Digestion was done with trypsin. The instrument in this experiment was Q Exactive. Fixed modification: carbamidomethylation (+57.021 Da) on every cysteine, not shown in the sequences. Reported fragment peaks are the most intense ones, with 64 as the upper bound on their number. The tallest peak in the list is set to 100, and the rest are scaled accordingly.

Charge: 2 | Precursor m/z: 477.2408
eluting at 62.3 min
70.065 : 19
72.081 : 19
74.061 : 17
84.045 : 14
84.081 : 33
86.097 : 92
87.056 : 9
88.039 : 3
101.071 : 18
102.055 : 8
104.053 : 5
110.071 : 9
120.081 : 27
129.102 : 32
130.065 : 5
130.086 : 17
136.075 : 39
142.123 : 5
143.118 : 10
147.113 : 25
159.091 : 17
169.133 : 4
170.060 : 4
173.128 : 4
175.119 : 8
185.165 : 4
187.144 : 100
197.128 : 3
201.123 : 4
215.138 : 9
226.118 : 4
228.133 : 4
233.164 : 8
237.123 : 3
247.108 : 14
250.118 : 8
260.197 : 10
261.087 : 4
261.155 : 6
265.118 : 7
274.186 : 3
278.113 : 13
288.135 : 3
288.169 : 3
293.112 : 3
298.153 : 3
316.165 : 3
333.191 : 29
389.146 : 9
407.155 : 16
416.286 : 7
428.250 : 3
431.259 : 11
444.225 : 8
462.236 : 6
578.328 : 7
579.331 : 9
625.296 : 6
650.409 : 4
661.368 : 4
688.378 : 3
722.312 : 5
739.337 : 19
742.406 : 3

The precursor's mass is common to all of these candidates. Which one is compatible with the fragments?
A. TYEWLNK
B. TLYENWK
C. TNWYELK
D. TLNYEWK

D (TLNYEWK). For the b and y ions, the match counts are 3 for A, 4 for B, 2 for C and 6 for D.

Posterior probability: 98%
Ions assigned:
147.113	y1
333.191	y2
462.236	y3
625.296	y4
739.337	y5
215.138	b2
129.102	y1-H2O
130.086	y1-NH3
316.165	y2-NH3
444.225	y3-H2O
722.312	y5-NH3
197.128	b2-H2O
74.061	a1
187.144	a2
228.133	int. LN
250.118	int. NY-CO
265.118	int. YE-CO
278.113	int. NY
293.112	int. YE
389.146	int. NYE-H2O
407.155	int. NYE
84.045	E-H2O immonium
84.081	K-NH3 immonium
86.097	L/I immonium
87.056	N immonium
102.055	E immonium
136.075	Y immonium
159.091	W immonium